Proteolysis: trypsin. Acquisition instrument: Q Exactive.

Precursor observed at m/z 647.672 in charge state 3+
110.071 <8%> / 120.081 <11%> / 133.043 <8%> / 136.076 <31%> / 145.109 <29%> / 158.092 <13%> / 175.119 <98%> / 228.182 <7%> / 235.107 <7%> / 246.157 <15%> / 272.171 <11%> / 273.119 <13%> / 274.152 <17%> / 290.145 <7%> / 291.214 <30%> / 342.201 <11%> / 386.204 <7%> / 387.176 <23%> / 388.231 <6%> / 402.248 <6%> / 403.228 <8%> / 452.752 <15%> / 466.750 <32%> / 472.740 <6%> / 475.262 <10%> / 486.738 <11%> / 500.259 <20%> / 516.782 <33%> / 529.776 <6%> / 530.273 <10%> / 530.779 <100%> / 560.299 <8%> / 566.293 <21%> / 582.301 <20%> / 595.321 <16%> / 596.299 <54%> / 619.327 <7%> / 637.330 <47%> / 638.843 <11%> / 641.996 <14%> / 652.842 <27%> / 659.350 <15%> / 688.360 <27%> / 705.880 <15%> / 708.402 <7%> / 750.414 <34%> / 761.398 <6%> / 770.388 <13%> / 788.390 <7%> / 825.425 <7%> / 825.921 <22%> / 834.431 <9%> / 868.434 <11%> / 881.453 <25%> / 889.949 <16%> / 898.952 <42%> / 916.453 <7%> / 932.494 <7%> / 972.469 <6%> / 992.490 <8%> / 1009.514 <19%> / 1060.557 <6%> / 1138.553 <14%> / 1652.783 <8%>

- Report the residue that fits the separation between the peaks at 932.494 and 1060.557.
  A gap of 128.063 fits glutamine (Q), residue mass 128.059.

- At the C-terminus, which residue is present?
  Arginine, symbol R.

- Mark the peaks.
  175.119 y1 +R
290.145 y2 +D
403.228 y3 +L
566.293 y4 +Y
637.330 y5 +A
750.414 y6 +L
881.453 y7 +M
1009.514 y8 +Q
1138.553 y9 +E
705.880 y10(2+) +K[iTRAQ4plex]
834.431 y12(2+) +QE
274.152 b1 +[iTRAQ4plex]-E
932.494 b5
466.750 b5(2+)
1060.557 b6 +Q
530.779 b6(2+)
596.299 b7(2+) +M
652.842 b8(2+) +L
688.360 b9(2+) +A
158.092 y1-17
273.119 y2-17
386.204 y3-17
992.490 y8-17
761.398 y11-18(2+)
825.425 y12-18(2+)
825.921 y12-17(2+)
246.157 a1
641.996 parent-17(3+)
235.107 int. AY
402.248 int. EK[iTRAQ4plex]
659.350 int. QEK[iTRAQ4plex]E
136.076 Y immonium
145.109 tag ion

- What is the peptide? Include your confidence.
  [iTRAQ4plex]-EQEK[iTRAQ4plex]EQMLAYLDR (confidence 0.99)

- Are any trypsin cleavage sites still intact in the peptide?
  1, located after K4.

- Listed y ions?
  y1, y2, y3, y4, y5, y6, y7, y8, y9, y10 and y12.